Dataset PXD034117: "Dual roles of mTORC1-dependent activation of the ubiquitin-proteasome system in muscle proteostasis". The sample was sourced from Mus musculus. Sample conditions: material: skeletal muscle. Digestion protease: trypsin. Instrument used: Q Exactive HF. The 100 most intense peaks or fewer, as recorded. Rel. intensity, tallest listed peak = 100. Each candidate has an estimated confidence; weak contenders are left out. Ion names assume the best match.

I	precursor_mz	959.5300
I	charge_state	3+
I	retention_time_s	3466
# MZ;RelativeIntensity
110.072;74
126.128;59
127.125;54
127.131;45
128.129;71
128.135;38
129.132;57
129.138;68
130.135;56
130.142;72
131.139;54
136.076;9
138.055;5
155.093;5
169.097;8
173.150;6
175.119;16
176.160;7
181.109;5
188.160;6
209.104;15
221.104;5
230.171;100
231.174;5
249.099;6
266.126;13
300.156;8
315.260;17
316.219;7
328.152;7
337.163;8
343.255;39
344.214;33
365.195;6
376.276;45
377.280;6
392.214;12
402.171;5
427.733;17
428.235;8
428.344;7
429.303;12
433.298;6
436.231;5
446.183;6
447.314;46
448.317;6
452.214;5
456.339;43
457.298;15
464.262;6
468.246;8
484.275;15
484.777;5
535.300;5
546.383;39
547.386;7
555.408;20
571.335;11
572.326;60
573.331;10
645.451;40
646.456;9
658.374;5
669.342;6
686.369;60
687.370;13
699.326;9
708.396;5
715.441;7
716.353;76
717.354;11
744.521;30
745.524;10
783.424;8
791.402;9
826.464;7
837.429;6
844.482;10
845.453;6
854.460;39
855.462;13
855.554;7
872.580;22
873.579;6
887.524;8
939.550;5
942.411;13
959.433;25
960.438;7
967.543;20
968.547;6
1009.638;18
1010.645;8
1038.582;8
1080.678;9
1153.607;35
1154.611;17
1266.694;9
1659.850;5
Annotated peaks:
376.276: y1+
447.314: y2+
546.383: y3+
645.451: y4+
744.521: y5+
872.580: y6+
1009.638: y7+
1080.678: y8+
344.214: b1+
457.298: b2+
572.326: b3+
686.369: b4+
783.424: b5+
854.460: b6+
967.543: b7+
1038.582: b8+
1153.607: b9+
1266.694: b10+
1659.850: b13+
855.554: y6-NH3+
669.342: b4-NH3+
837.429: b6-NH3+
316.219: a1+
429.303: a2+
658.374: a4+
826.464: a6+
939.550: a7+
169.097: internal-PA
181.109: internal-HA-CO
209.104: internal-HA
266.126: internal-HQ
300.156: internal-IAD
337.163: internal-AHQ
365.195: internal-HQV
436.231: internal-AHQV
464.262: internal-HQVV
468.246: internal-PAIAD
110.072: immonium H
136.076: immonium Y
230.171: intact tag
126.128: reporter ion
127.125: reporter ion
127.131: reporter ion
128.129: reporter ion
128.135: reporter ion
129.132: reporter ion
129.138: reporter ion
130.135: reporter ion
130.142: reporter ion
131.139: reporter ion
231.174: intact tag isotope
377.280: y1+ isotope
448.317: y2+ isotope
547.386: y3+ isotope
573.331: b3+ isotope
646.456: y4+ isotope
687.370: b4+ isotope
745.524: y5+ isotope
855.462: b6+ isotope
873.579: y6+ isotope
968.547: b7+ isotope
1010.645: y7+ isotope
1154.611: b9+ isotope
Candidates, best first:
  [TMT6plex]-NIDNPAIADIYTEHAHQVVVAK[TMT6plex]	99%
Formula: C123[13C]8H208N32[15N]2O38
Matched intensity: 77%
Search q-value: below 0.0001